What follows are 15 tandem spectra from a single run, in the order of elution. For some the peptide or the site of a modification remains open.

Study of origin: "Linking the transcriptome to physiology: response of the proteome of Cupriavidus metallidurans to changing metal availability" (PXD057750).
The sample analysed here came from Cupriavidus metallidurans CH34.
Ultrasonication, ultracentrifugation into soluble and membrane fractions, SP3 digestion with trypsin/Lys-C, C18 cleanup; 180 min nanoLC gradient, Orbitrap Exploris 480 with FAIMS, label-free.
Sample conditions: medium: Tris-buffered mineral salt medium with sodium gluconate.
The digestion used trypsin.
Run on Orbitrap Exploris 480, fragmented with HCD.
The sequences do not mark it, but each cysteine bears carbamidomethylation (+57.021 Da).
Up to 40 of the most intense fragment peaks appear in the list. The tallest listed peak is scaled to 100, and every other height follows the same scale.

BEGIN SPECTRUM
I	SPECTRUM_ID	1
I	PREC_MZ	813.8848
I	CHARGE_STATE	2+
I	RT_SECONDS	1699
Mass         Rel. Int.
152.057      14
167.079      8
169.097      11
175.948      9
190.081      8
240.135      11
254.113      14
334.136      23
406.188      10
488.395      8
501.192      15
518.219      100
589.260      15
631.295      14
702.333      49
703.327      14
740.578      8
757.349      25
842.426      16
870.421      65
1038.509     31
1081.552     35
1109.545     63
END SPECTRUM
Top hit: HGPGGPGAAPAPAAPSSGGN
Assignment confidence: probable
Other contenders: n/a
Elemental formula: C68H103N23O24; Calculated monoisotopic mass: 1625.7546 Da; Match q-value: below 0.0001; Protein match: Ca2+ sensor (EF-Hand superfamily) (Rmet_3380, Q1LHX4); Protein positions: 190-209
Marked peaks: 518.219 -> y(6) | 870.421 -> b(11) | 1109.545 -> b(14) | 702.333 -> b(9) | 1081.552 -> a(14) | 1038.509 -> b(13) | 757.349 -> y(9) | 334.136 -> y(4) | 842.426 -> a(11) | 589.260 -> y(7) | 501.192 -> y(6)-NH3 | 631.295 -> b(8) | 169.097 -> int AP | 240.135 -> int AAP | 406.188 -> b(5) | 190.081 -> y(2)

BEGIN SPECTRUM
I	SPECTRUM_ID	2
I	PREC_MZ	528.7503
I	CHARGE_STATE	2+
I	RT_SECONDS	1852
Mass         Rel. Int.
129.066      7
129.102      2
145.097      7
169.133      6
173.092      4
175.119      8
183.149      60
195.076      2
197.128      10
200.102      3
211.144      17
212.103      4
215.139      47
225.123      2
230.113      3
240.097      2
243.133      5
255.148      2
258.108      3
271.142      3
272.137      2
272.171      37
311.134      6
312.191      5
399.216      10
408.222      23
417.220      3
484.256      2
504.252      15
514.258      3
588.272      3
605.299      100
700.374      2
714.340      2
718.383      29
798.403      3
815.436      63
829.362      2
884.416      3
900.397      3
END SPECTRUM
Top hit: ATGDDIPDPR
Assignment confidence: probable
Other contenders: n/a
Elemental formula: C43H69N13O18; Calculated monoisotopic mass: 1055.4884 Da; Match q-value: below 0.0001; Protein match: NADH pyrophosphatase I of the Nudix family of hydrolases (Rmet_0810, Q1LQ80); Protein positions: 170-179
Marked peaks: 272.171 -> y(2) | 175.119 -> y(1) | 145.097 -> a(2) | 212.103 -> b(3)-H2O | 173.092 -> b(2) | 230.113 -> b(3) | 884.416 -> y(8) | 484.256 -> y(4) | 255.148 -> y(2)-NH3
Likely also present: EIPITSQNR (2+, m/z 529.28): 243.133 -> b(2) | 417.220 -> y(3) | 504.252 -> y(4) | 605.299 -> y(5) | 718.383 -> y(6) | 815.436 -> y(7)

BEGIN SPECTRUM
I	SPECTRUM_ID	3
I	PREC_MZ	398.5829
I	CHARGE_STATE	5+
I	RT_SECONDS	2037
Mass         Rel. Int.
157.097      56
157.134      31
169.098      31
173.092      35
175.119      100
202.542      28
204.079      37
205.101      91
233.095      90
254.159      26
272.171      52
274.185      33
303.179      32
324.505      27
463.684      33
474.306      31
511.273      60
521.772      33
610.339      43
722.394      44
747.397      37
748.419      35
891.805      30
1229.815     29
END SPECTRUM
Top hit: TMLYDYCASHHVAHQR
Assignment confidence: confident
Other contenders: n/a
Elemental formula: C85H125N27O25S2; Calculated monoisotopic mass: 1987.8781 Da; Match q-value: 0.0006; Protein match: NAD binding site:FAD dependent oxidoreductase (Rmet_1140, Q1LPA0); Protein positions: 71-86
Marked peaks: 175.119 -> y(1) | 205.101 -> a(2) | 233.095 -> b(2) | 511.273 -> y(4) | 610.339 -> y(5) | 747.397 -> y(6) | 521.772 -> y(9)++ | 303.179 -> y(2) | 324.505 -> y(8)+++

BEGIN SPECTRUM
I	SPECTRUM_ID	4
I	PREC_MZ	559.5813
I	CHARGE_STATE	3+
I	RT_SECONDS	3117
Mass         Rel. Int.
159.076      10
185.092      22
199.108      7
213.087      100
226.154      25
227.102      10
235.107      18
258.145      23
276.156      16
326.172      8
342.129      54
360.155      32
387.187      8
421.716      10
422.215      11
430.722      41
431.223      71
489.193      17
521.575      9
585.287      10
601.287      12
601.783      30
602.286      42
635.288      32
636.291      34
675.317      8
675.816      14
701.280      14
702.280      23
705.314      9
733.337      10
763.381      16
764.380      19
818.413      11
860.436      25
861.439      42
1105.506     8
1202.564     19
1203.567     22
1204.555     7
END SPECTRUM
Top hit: DAMFAGEHINATEDR
Assignment confidence: possible
Other contenders: n/a
Marked peaks: 818.413 -> y(7) | 159.076 -> a(2) | 705.314 -> y(6)
Likely also present: IPDFPEDPKTEEEK (3+, m/z 558.60): 276.156 -> y(2) | 326.172 -> b(3) | 635.288 -> y(5) | 763.381 -> y(6) | 860.436 -> y(7)

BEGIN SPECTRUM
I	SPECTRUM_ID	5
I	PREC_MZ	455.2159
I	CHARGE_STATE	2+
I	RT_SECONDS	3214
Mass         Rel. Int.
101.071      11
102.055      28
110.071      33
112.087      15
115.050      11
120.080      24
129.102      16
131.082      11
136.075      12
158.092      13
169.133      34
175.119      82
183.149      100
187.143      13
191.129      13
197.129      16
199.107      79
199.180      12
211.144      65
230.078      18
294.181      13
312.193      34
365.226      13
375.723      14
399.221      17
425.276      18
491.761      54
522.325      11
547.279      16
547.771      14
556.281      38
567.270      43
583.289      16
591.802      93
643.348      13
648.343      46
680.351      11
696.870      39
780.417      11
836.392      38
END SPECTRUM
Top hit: GGDLGFMGR
Assignment confidence: confident
Other contenders: n/a
Elemental formula: C38H60N12O12S; Calculated monoisotopic mass: 908.4174 Da; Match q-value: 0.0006; Protein match: Periplasmic chaperone PpiD (ppiD, Q1LM65); Protein positions: 328-336
Marked peaks: 175.119 -> y(1) | 567.270 -> y(5) | 120.080 -> imm. F | 230.078 -> b(3) | 112.087 -> imm. R-NH3 | 158.092 -> y(1)-NH3 | 115.050 -> b(2) | 680.351 -> y(6)

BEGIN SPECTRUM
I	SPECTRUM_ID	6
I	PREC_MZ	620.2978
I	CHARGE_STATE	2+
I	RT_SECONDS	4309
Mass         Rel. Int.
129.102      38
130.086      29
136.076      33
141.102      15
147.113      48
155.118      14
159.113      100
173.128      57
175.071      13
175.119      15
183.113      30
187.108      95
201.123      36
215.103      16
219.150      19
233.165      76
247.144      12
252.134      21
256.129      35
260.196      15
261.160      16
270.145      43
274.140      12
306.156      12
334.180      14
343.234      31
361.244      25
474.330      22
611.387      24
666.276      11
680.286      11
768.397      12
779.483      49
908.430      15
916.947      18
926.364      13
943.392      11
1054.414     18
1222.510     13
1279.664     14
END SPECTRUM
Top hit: DVEQFYDPVK
Assignment confidence: probable
Other contenders: n/a
Elemental formula: C57H82N12O19; Calculated monoisotopic mass: 1238.5819 Da; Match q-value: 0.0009; Protein match: Methionine--tRNA ligase (metG, Q1LJN4); Protein positions: 122-131
Marked peaks: 187.108 -> a(2) | 147.113 -> y(1) | 129.102 -> y(1)-H2O | 136.076 -> imm. Y | 343.234 -> y(3) | 130.086 -> y(1)-NH3 | 215.103 -> b(2) | 768.397 -> y(6)

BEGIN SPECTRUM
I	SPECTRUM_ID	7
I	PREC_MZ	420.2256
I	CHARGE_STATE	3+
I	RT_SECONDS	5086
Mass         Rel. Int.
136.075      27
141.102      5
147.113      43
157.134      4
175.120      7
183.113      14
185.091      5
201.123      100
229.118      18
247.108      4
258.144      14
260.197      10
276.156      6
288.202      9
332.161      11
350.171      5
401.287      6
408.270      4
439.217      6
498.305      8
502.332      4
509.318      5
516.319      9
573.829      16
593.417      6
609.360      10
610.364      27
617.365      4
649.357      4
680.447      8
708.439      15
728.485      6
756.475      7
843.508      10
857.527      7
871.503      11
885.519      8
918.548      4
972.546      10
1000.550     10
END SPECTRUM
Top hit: M[+15.9949]PHLFDTLIR
Assignment confidence: probable
Other contenders: n/a
Elemental formula: C57H91N15O15S; Calculated monoisotopic mass: 1257.6540 Da; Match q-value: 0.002; Protein match: D-aminoacylase (N-acyl-D-amino-acid deacylase) (Rmet_4772, Q1LDZ2); Protein positions: 1-10
Marked peaks: 288.202 -> y(2) | 175.120 -> y(1) | 401.287 -> y(3) | 502.332 -> y(4) | 617.365 -> y(5)

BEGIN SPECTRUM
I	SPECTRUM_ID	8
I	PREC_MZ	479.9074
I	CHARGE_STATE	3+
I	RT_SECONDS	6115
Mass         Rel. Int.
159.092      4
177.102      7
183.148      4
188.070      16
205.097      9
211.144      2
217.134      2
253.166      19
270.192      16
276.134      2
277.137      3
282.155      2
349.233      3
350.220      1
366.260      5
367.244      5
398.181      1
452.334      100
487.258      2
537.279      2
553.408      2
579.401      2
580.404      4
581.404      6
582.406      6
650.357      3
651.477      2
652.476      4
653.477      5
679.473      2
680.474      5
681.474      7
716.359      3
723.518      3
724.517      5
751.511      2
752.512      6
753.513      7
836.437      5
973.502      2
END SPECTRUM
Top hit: GFPYHWLQFSR
Assignment confidence: probable
Other contenders: n/a
Elemental formula: C71H92N18O15; Calculated monoisotopic mass: 1436.6990 Da; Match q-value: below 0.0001; Protein match: 5'-nucleotidase SurE (surE, Q1LG39); Protein positions: 205-215
Marked peaks: 205.097 -> b(2) | 177.102 -> a(2) | 836.437 -> y(6) | 159.092 -> imm. W | 650.357 -> y(5) | 487.258 -> y(7)++ | 537.279 -> y(4) | 973.502 -> y(7)

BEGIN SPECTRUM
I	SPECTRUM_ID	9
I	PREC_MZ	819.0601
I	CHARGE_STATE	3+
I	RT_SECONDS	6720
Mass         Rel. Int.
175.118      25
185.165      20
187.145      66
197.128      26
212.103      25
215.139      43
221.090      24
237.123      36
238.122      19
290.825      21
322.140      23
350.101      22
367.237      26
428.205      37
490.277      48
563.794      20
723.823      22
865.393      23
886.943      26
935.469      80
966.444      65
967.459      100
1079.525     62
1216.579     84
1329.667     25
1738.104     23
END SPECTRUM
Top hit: LTYGSPGTM[+15.9949]TTLHLTMEDLAMR
Assignment confidence: probable
Other contenders: n/a
Elemental formula: C104H171N27O35S3; Calculated monoisotopic mass: 2454.1593 Da; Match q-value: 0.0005; Protein match: Extra-cytoplasmic Solute Receptor (bug, Q1LMA5); Protein positions: 158-179
Marked peaks: 967.459 -> y(17)++ | 1216.579 -> y(10) | 935.469 -> y(17)-CH4SO++ | 187.145 -> a(2) | 966.444 -> y(8) | 1079.525 -> y(9) | 490.277 -> y(4) | 215.139 -> b(2) | 197.128 -> b(2)-H2O | 1329.667 -> y(11) | 175.118 -> y(1) | 221.090 -> int YG | 865.393 -> y(7) | 322.140 -> int TYG

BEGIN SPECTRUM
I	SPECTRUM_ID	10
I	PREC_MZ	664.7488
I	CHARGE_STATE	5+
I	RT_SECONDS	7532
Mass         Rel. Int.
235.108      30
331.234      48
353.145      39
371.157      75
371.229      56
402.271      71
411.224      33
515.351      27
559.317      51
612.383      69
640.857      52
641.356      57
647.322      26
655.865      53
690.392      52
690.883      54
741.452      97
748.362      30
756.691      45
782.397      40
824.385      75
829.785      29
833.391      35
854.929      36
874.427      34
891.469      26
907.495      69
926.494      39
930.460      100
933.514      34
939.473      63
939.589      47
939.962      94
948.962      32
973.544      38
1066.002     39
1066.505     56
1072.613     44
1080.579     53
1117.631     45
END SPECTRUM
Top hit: FSIDGKPIFHYM[+15.9949]GTSTFANHIVVPEIALAK
Assignment confidence: probable
Other contenders: n/a
Elemental formula: C155H235N37O42S; Calculated monoisotopic mass: 3318.7111 Da; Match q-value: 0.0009; Protein match: S-(hydroxymethyl)glutathione dehydrogenase (frmA, Q1LDY0); Protein positions: 125-154
Marked peaks: 741.452 -> y(7) | 402.271 -> y(4) | 1066.505 -> b(19)++ iso1 | 371.229 -> y(7)++ | 331.234 -> y(3) | 939.589 -> y(9) | 756.691 -> b(20)+++ | 1066.002 -> b(19)++ | 411.224 -> int PEIA | 235.108 -> b(2) | 515.351 -> y(5) | 891.469 -> y(24)+++

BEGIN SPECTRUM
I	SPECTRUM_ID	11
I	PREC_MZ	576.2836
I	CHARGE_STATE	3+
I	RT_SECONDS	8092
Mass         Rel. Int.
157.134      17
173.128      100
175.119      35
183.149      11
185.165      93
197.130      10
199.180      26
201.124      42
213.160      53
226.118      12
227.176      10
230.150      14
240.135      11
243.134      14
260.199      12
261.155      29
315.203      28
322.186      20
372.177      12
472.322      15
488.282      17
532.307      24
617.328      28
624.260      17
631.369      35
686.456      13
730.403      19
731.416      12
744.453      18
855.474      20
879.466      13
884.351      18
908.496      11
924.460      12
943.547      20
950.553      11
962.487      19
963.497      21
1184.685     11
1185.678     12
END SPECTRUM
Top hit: HDEIEMELLEALER
Assignment confidence: probable
Other contenders: n/a
Elemental formula: C73H119N19O27S; Calculated monoisotopic mass: 1725.8244 Da; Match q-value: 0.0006; Protein match: ATP-binding protein Uup (uup, Q1LKC6); Protein positions: 615-628
Marked peaks: 175.119 -> y(1) | 617.328 -> y(5) | 730.403 -> y(6) | 884.351 -> b(7) | 488.282 -> y(4) | 624.260 -> b(5)
Likely also present: VLVTKAAVAQIEELLK (3+, m/z 575.69): 213.160 -> b(2) | 260.199 -> y(2) | 631.369 -> y(5) | 744.453 -> y(6) | 943.547 -> y(8) | 1184.685 -> y(11)

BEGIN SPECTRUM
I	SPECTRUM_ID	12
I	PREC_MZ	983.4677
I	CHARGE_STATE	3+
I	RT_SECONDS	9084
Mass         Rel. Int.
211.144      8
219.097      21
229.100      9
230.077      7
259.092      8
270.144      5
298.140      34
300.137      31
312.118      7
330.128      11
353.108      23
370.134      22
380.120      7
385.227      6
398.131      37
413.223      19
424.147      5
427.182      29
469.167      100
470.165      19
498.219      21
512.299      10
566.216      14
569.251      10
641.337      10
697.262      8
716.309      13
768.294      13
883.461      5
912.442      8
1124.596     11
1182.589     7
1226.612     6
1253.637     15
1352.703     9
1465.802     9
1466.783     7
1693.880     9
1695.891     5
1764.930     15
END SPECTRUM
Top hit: [-17.0265]-QGDNAPMALVELVDRPEITEAPAEEAAE
Assignment confidence: probable
Other contenders: n/a
Elemental formula: C125H198N32O48S; Calculated monoisotopic mass: 2947.3757 Da; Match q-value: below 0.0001; Protein match: Large ribosomal subunit protein bL17 (rplQ, Q1LI64); Protein positions: 104-131
Marked peaks: 469.167 -> b(5) | 398.131 -> b(4) | 298.140 -> int EAP | 300.137 -> int APM | 427.182 -> int PAEE | 370.134 -> a(4) | 219.097 -> y(2) | 498.219 -> int PAEEA | 413.223 -> int PMAL | 566.216 -> b(6) | 716.309 -> y(7) | 768.294 -> b(8) | 330.128 -> int AEE | 641.337 -> int PMALVE | 697.262 -> b(7) | 312.118 -> int AEE-H2O | 380.120 -> b(4)-H2O

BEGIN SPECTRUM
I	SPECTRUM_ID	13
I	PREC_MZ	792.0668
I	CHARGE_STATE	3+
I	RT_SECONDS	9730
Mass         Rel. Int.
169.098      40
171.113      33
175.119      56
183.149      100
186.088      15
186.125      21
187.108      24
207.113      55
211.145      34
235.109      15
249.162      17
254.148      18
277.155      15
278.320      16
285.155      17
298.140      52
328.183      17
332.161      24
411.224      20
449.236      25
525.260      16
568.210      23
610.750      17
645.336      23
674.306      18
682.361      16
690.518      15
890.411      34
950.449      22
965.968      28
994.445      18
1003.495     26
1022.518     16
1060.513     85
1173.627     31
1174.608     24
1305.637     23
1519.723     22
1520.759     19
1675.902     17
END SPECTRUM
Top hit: AYPLPAELNTMLGLNMFWHR
Assignment confidence: probable
Other contenders: n/a
Elemental formula: C110H164N28O27S2; Calculated monoisotopic mass: 2373.1762 Da; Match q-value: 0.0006; Protein match: Transcriptional regulator, LysR-family (phcA, Q1LJ26); Protein positions: 267-286
Marked peaks: 1060.513 -> y(8) | 175.119 -> y(1) | 207.113 -> a(2) | 298.140 -> int PAE | 890.411 -> y(6) | 1003.495 -> y(7) | 332.161 -> b(3) | 645.336 -> y(4) | 1519.723 -> y(12) | 411.224 -> int LPAE | 285.155 -> int GLN | 235.109 -> b(2)

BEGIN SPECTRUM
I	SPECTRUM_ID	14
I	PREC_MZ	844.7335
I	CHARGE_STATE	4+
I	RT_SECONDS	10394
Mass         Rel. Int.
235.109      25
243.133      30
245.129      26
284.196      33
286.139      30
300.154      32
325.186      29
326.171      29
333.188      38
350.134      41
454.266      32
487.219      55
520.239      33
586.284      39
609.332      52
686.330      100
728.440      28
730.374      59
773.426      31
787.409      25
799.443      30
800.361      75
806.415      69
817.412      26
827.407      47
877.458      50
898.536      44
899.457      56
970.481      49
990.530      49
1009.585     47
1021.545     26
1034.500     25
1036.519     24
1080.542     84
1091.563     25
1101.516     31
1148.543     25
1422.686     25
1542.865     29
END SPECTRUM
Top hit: MLIEKPLALPLNDVLGLTEQAFAGIAAVKPSR
Assignment confidence: possible
Other contenders: n/a
Marked peaks: 898.536 -> y(9) | 773.426 -> y(15)++ | 728.440 -> y(7) | 245.129 -> b(2)

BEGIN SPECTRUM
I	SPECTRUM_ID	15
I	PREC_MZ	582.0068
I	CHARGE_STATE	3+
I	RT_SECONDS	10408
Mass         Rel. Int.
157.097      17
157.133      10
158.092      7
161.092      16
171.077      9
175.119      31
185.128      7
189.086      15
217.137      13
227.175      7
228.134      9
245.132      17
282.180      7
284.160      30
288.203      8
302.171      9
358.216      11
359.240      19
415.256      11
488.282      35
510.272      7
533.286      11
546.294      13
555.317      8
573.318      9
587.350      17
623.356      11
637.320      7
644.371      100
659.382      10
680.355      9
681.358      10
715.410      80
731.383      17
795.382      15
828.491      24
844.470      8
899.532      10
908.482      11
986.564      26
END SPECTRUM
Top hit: STLLMLVSALAGVEAIR
Assignment confidence: confident
Other contenders: n/a
Elemental formula: C77H138N20O23S; Calculated monoisotopic mass: 1742.9964 Da; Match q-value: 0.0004; Protein match: S-adenosylmethionine:tRNA ribosyltransferase-isomerase (queA, Q1LJ60); Protein positions: 308-324
Marked peaks: 644.371 -> y(6) | 715.410 -> y(7) | 488.282 -> y(4) | 175.119 -> y(1) | 284.160 -> b(3)-H2O | 986.564 -> y(10) | 828.491 -> y(8) | 359.240 -> y(3) | 245.132 -> int LM | 587.350 -> y(5) | 161.092 -> a(2) | 189.086 -> b(2) | 217.137 -> int LM-CO | 546.294 -> b(5) | 415.256 -> b(4) | 358.216 -> int LLM | 899.532 -> y(9) | 659.382 -> b(6) | 157.133 -> int AL-CO | 171.077 -> b(2)-H2O | 302.171 -> b(3) | 288.203 -> y(2) | 158.092 -> y(1)-NH3 | 227.175 -> int LL | 185.128 -> int AL
Likely also present: GVANPLATILSAAMM[+15.9949]LR (3+, m/z 582.32): 157.097 -> b(2) | 228.134 -> b(3) | 623.356 -> b(7) | 637.320 -> y(5) | 795.382 -> y(7)